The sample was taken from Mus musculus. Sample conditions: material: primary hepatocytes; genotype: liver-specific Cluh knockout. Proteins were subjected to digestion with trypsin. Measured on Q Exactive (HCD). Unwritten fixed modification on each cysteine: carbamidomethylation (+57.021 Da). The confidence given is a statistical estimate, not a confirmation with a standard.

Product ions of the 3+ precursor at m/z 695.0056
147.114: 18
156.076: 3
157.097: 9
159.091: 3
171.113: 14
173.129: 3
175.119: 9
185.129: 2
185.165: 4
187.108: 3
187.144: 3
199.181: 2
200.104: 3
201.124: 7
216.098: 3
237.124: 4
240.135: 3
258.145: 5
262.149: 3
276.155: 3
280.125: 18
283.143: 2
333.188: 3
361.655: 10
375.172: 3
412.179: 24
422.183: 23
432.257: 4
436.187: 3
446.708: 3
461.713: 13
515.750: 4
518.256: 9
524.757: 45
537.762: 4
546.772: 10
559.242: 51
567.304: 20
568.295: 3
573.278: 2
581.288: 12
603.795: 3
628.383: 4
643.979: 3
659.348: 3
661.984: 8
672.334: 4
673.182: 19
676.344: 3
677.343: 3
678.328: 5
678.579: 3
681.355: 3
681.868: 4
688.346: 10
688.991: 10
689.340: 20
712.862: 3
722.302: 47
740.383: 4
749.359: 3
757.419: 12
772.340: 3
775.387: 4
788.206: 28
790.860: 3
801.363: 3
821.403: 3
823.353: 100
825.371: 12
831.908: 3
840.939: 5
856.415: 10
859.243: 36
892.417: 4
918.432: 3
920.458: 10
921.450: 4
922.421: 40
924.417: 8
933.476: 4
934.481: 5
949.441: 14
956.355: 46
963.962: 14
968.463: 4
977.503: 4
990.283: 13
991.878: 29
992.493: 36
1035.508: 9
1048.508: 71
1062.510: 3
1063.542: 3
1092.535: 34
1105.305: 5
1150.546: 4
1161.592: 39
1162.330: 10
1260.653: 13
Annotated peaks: {"y1": 175.119, "y2": 262.149, "y3": 422.183, "y4": 559.242, "y4(2+)": 280.125, "y5": 722.302, "y5(2+)": 361.655, "y6": 823.353, "y6(2+)": 412.179, "y7": 922.421, "y7(2+)": 461.713, "y8": 1035.508, "y8(2+)": 518.256, "y9": 1150.546, "y13(2+)": 856.415, "y14(2+)": 920.458, "y15(2+)": 963.962, "y16(3+)": 661.984, "b2": 157.097, "b8": 933.476, "b9": 1048.508, "b9(2+)": 524.757, "b10": 1161.592, "b11": 1260.653, "b12(2+)": 681.355, "b9-H2O(2+)": 515.750, "precursor-NH3(3+)": 689.340, "internal-VT-CO": 173.129, "internal-VT": 201.124, "internal-SQ": 216.098, "b8 13C": 934.481}
Best candidate: VGSQYRLEDIVTYHCSR (99%)
Mods: only the fixed ones; Formula: C89H139N27O29S; Theoretical neutral mass: 2081.9953 Da; Share of listed intensity explained: 53%; Observed mass: 2081.995 Da; Stretches of unproven order: Y5-E8